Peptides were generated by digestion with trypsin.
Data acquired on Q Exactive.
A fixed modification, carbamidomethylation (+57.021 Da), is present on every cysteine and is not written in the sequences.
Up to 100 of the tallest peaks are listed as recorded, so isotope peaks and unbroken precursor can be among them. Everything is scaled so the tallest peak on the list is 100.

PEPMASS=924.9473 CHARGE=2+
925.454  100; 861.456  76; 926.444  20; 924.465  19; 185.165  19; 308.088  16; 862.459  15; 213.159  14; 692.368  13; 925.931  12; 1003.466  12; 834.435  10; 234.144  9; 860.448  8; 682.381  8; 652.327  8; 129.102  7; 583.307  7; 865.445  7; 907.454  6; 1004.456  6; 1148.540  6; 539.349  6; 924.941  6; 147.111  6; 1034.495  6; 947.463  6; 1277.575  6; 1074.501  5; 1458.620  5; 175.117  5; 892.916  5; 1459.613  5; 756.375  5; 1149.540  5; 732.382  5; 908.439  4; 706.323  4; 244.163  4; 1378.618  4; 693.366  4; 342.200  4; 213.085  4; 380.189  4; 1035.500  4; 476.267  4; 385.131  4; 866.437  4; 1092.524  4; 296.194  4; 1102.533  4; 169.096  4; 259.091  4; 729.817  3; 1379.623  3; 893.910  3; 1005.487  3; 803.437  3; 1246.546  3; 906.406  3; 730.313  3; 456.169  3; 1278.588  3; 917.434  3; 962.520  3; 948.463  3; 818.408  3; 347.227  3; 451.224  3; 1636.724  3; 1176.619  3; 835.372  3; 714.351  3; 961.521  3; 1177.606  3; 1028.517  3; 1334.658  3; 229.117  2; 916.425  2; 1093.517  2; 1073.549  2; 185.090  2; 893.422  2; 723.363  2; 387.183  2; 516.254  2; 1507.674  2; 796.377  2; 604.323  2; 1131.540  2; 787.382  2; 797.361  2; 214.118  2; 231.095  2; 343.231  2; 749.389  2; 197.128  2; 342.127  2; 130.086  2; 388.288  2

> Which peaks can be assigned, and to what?
y1: 147.111
y2: 234.144
y3: 347.227
y4: 476.267
y5: 604.323
y6: 732.382
y7: 803.437
y8: 860.448
y9: 947.463
y10: 1034.495
y11: 1148.540
y12: 1277.575
y13: 1378.618
y14: 1507.674
y15: 1636.724
b2: 213.159
b3: 342.200
y1-H2O: 129.102
y1-NH3: 130.086
y11-NH3: 1131.540
b7-H2O: 797.361
a2: 185.165
prec-NH3++: 916.425
prec++: 924.941
y9 isotope: 948.463
y10 isotope: 1035.500
y11 isotope: 1149.540
y12 isotope: 1278.588
y13 isotope: 1379.623

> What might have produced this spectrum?
LVEETENSSGAQQEISK
How sure: 99%

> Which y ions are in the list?
y1, y2, y3, y4, y5, y6, y7, y8, y9, y10, y11, y12, y13, y14 and y15.

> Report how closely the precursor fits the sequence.
Referenced to the computed m/z of 924.9447, the error is +2.8 ppm.

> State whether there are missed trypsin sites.
It has none.